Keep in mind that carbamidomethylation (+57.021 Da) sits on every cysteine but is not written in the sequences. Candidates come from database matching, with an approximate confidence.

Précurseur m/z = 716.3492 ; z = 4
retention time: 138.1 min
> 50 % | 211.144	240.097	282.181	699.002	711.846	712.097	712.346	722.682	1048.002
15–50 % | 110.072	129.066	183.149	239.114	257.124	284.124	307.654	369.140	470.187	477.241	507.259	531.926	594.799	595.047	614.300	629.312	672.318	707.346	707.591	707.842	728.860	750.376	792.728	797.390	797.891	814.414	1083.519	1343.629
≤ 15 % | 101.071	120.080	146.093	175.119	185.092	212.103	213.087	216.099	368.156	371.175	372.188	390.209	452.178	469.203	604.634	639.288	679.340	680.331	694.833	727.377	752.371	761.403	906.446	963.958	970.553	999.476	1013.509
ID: QQETPLAPADFAHISQDAQSLHSGASR
ID confidence: secure
Not ruled out: n/a
Mods: none; Precursor error: -0.5 ppm; Share of listed intensity explained: 85%; From protein: Serine/threonine-protein kinase/endoribonuclease IRE2 (ERN2, Q76MJ5); Protein positions: 462-488; Organism: Homo sapiens; Observed mass: 2861.368 Da; Stretches of unproven order: E3-T4, P5-L6, F11-A12, S15-D17, A18-Q19, G24-S26
Labelled peaks: 101.071 is a1, 110.072 is imm H, 120.080 is imm F, 129.066 is int. GA, 175.119 is y1, 183.149 is int. PL-28, 211.144 is int. PL, 216.099 is int. SQ, 239.114 is b2-18, 240.097 is b2-17, 257.124 is b2, 282.181 is int. PLA, 284.124 is int. PAD, 307.654 is y6(2+), 368.156 is b3-18, 369.140 is b3-17, 390.209 is y4, 469.203 is b4-18, 470.187 is b4-17, 477.241 is y5, 507.259 is y10(2+), 531.926 is y15(3+), 604.634 is y17(3+), 614.300 is y6, 639.288 is int. PADFAH, 672.318 is y13(2+), 679.340 is b6-18, 680.331 is b6-17, 694.833 is b13-18(2+), 699.002 is y20(3+), 711.846 is p-18(4+), 712.097 is p-17(4+), 712.346 is p-17(4+) iso1, 722.682 is y21(3+), 727.377 is y7, 728.860 is y14(2+), 750.376 is b7-18, 792.728 is y23(3+), 797.390 is y15(2+), 797.891 is y15(2+) iso1, 814.414 is y8, 906.446 is y17(2+), 963.958 is y18(2+), 999.476 is y19(2+), 1013.509 is y10, 1048.002 is y20(2+), 1083.519 is y21(2+), 1343.629 is y13

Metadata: Species of origin: Homo sapiens. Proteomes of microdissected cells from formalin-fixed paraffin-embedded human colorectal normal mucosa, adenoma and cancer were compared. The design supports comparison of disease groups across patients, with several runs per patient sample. Sample details: material: colorectal tissue, microdissected cells (FFPE); clinical group: adenoma. Digestion: trypsin. Fragmentation was carried out by HCD.